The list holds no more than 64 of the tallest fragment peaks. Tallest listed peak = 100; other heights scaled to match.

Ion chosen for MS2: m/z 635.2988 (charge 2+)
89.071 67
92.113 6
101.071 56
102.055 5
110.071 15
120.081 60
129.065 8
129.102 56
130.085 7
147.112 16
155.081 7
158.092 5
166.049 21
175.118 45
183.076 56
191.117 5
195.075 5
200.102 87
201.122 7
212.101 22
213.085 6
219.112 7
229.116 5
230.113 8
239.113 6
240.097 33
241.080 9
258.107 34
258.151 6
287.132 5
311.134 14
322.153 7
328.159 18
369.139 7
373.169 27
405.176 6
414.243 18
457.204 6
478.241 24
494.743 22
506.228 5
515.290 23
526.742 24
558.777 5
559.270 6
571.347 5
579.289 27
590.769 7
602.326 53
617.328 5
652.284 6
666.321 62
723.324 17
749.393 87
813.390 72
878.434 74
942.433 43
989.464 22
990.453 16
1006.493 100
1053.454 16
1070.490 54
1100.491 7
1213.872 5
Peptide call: AQQEFSTGVM(ox)R
Assignment confidence: 0.99
Modified residues: oxidation on M10 | Molecular formula: C52H84N16O19S | Precursor error: +0.9 ppm | Explained intensity: 72% | Cleavages seen: 8 of 10 | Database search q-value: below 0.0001 | Measured neutral mass: 1268.583 Da
Interpreted peaks: 101.071 = imm(Q) | 102.055 = imm(E) | 120.081 = imm(F) | 158.092 = y_1-NH3 | 175.118 = y_1 | 183.076 = b_2-NH3 | 200.102 = b_2 | 230.113 = QE-CO internal | 240.097 = QE-H2O internal | 258.107 = QE internal | 311.134 = b_3-NH3 | 322.153 = y_2 | 328.159 = b_3 | 405.176 = QEF internal | 414.243 = y_4-CH4SO | 457.204 = b_4 | 478.241 = y_4 | 515.290 = y_5-CH4SO | 526.742 = y_9-H2O++ | 579.289 = y_5 | 590.769 = y_10-H2O++ | 602.326 = y_6-CH4SO | 666.321 = y_6 | 749.393 = y_7-CH4SO | 813.390 = y_7 | 878.434 = y_8-CH4SO | 942.433 = y_8 | 1006.493 = y_9-CH4SO | 1053.454 = y_9-NH3 | 1070.490 = y_9

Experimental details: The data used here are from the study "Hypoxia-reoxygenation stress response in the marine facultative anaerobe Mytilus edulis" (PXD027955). The biological material was derived from Mytilus edulis. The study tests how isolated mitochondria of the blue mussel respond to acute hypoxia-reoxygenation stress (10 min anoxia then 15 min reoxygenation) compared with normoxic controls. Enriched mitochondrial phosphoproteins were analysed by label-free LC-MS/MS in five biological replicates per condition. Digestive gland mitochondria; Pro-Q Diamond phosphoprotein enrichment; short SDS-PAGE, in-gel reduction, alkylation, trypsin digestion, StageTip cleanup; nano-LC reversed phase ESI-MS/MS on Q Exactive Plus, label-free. Experimental condition: material: digestive gland mitochondria; extract: phosphoprotein enrichment; treatment: hypoxia-reoxygenation (10 min anoxia, 15 min reoxygenation). Proteins were digested with trypsin.